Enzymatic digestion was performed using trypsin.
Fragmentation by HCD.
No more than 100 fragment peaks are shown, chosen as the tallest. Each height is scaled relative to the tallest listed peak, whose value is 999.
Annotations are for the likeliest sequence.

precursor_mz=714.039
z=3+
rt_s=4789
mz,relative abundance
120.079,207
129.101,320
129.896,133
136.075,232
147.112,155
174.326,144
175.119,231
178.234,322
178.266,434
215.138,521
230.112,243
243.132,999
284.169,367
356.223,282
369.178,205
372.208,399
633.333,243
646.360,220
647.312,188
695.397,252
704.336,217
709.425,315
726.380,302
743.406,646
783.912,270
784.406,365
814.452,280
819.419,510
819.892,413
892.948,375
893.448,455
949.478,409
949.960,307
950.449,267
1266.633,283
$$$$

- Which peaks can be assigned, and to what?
  b2	243.132
a2	215.138
y15 2+	819.419
y16 2+ iso1	893.448
y17 2+	949.478
y16 2+	892.948
y2	284.169
y14 2+ iso1	784.406
y1-H2O	129.101
y6	709.425
y13 2+	726.380
y11	1266.633
b3	356.223
y14 2+	783.912
Imm-F	120.079
y1	147.112

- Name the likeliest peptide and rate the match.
  IELFAN[Deamidated]GKDEANQALLQHK [95%]

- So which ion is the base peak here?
  The peak at m/z 243.132 is b2: the first 2 residues (IE), charge 1+.